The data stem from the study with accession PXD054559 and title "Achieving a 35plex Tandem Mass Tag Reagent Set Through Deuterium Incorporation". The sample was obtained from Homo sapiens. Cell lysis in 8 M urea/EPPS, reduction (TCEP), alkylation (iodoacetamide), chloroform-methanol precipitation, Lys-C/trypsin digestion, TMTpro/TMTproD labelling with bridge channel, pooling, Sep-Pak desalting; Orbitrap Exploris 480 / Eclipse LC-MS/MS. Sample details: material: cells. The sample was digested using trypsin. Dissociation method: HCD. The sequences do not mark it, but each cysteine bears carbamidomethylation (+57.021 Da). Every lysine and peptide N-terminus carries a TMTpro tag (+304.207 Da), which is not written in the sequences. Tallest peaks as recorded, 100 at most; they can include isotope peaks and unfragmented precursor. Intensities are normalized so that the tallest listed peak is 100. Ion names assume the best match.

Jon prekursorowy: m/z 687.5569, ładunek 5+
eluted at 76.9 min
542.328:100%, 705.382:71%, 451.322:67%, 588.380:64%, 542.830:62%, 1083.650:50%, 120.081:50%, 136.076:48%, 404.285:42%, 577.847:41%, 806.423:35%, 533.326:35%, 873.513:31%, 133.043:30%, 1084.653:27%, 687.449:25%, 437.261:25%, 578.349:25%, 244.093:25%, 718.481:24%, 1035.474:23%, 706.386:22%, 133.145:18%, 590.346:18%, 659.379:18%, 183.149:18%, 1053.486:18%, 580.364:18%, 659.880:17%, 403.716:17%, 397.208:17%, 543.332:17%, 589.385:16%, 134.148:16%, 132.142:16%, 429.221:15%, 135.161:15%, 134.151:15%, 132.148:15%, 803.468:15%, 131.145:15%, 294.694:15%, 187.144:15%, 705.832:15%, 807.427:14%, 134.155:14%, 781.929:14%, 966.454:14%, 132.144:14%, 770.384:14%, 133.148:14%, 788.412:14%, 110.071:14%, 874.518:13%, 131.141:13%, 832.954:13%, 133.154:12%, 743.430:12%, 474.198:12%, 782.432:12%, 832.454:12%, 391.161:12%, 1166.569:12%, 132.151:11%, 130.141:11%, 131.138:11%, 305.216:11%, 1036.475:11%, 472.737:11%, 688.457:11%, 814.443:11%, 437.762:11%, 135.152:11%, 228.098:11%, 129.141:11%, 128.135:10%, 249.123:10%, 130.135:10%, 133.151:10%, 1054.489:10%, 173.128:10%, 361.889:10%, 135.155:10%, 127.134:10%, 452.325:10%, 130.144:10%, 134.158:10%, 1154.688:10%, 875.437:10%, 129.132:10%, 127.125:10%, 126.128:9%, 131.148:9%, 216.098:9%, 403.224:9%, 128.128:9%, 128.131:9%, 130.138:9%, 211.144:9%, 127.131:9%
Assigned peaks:
- y1 +K, 451.322
- y2 +H, 588.380
- y2^2+, 294.694
- y5 +GEV, 873.513
- y5^2+, 437.261
- y7 +PI, 1083.650
- y7^2+, 542.328
- y7^3+, 361.889
- y8 +A, 1154.688
- y8^2+, 577.847
- y9^2+ +Y, 659.379
- y12^2+ +GST, 781.929
- y13^2+ +T, 832.454
- b1 +V, 404.285
- b2 +E, 533.326
- b3 +G, 590.346
- b4 +D, 705.382
- b5 +T, 806.423
- b6 +C, 966.454
- b7 +S, 1053.486
- b8 +L, 1166.569
- b5-H2O, 788.412
- b7-H2O, 1035.474
- PI-CO internal, 183.149
- PI internal, 211.144
- NE-CO internal, 216.098
- NE internal, 244.093
- FT internal, 249.123
- NEF internal, 391.161
- PIGE internal, 397.208
- imm H, 110.071
- imm F, 120.081
- imm C(cam), 133.043
- imm Y, 136.076
- tag ion, 305.216
- reporter, 126.128
- reporter, 127.125
- reporter, 127.131
- reporter, 127.134
- reporter, 128.128
- reporter, 128.131
- reporter, 128.135
- reporter, 129.132
- reporter, 129.141
- reporter, 130.135
- reporter, 130.138
- reporter, 130.141
- reporter, 130.144
- reporter, 131.138
- reporter, 131.141
- reporter, 131.145
- reporter, 131.148
- reporter, 132.142
- reporter, 132.144
- reporter, 132.148
- reporter, 132.151
- reporter, 133.145
- reporter, 133.148
- reporter, 133.151
- reporter, 133.154
- reporter, 134.148
- reporter, 134.151
- reporter, 134.155
- reporter, 134.158
- reporter, 135.152
- reporter, 135.155
- reporter, 135.161
- y5^2+ iso1, 437.762
- y1 iso1, 452.325
- y7^2+ iso1, 542.830
- y7^2+ iso2, 543.332
- y8^2+ iso1, 578.349
- y2 iso1, 589.385
- y9^2+ iso1, 659.880
- b4 iso1, 706.386
- y12^2+ iso1, 782.432
- b5 iso1, 807.427
- y13^2+ iso1, 832.954
- y5 iso1, 874.518
- b7-H2O iso1, 1036.475
- b7 iso1, 1054.489
- y7 iso1, 1084.653
Candidate: VEGDTCSLNEFTITGSTYAPIGEVHK (almost certain)
Mods: only the fixed ones | Elemental formula: C138[13C]14H239N33[15N]4O50S | Theoretical neutral mass: 3432.7368 Da | Mass error: +3.3 ppm | Explained intensity: 87% | Protein match: Sarcoplasmic/endoplasmic reticulum calcium ATPase 2 (ATP2A2, P16615) | Observed mass: 3432.748 Da | Order not fixed by the main ion series: N9-I13, G15-T17, P20-I21, G22-V24